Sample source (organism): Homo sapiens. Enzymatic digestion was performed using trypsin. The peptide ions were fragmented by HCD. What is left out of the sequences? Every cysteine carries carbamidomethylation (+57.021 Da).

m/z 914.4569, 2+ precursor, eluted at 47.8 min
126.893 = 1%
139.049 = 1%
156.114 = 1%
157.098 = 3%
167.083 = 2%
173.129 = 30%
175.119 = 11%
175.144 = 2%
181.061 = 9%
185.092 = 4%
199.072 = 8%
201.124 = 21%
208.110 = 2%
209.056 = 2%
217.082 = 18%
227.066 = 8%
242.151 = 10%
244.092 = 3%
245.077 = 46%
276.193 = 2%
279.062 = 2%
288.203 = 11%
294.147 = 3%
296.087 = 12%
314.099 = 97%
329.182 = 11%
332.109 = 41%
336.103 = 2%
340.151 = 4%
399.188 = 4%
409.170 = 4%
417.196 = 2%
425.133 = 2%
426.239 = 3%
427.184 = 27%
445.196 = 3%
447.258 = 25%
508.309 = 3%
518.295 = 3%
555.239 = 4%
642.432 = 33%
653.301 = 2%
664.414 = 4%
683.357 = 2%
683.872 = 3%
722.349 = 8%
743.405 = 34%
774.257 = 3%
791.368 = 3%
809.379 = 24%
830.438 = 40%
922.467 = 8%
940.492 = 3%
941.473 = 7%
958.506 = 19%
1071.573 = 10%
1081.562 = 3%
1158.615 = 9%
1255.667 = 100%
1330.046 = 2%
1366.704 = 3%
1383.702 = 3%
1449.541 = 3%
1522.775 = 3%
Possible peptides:
1. N(deam)ESLQPSLQSPQTELR | 0.99
Mods: deamidation on N1
Formula: C76H126N22O30
Error: -1.0 ppm
Bonds covered: 12 of 15
From protein: Kelch-like protein 22 (KLHL22, Q53GT1)
Residues: 279-294
Protein's organism: Homo sapiens
Neutral mass: 1826.899 Da
Order taken from the database: N1-E2, P11-Q12, T13-E14
Peaks accounted for:
126.893 = 1% = none
139.049 = 1% = none
156.114 = 1% = none
157.098 = 3% = internal PS-28
167.083 = 2% = internal PS-18
173.129 = 30% = internal SL-28
175.119 = 11% = y1
175.144 = 2% = none
181.061 = 9% = none
185.092 = 4% = internal PS
199.072 = 8% = none
201.124 = 21% = internal SL
208.110 = 2% = none
209.056 = 2% = none
217.082 = 18% = a2
227.066 = 8% = b2-18
242.151 = 10% = internal LQ
244.092 = 3% = none
245.077 = 46% = b2
276.193 = 2% = none
279.062 = 2% = none
288.203 = 11% = y2
294.147 = 3% = none
296.087 = 12% = none
314.099 = 97% = b3-18
329.182 = 11% = internal SLQ
332.109 = 41% = b3
336.103 = 2% = none
340.151 = 4% = none
399.188 = 4% = none
409.170 = 4% = none
417.196 = 2% = a4
425.133 = 2% = none
426.239 = 3% = none
427.184 = 27% = b4-18
445.196 = 3% = b4
447.258 = 25% = none
508.309 = 3% = none
518.295 = 3% = y4
555.239 = 4% = b5-18
642.432 = 33% = none
653.301 = 2% = none
664.414 = 4% = none
683.357 = 2% = y12-18(2+)
683.872 = 3% = none
722.349 = 8% = none
743.405 = 34% = y6
774.257 = 3% = none
791.368 = 3% = none
809.379 = 24% = none
830.438 = 40% = y7
922.467 = 8% = none
940.492 = 3% = y8-18
941.473 = 7% = y8-17
958.506 = 19% = y8
1071.573 = 10% = y9
1081.562 = 3% = none
1158.615 = 9% = y10
1255.667 = 100% = y11
1330.046 = 2% = none
1366.704 = 3% = y12-17
1383.702 = 3% = none
1449.541 = 3% = none
1522.775 = 3% = none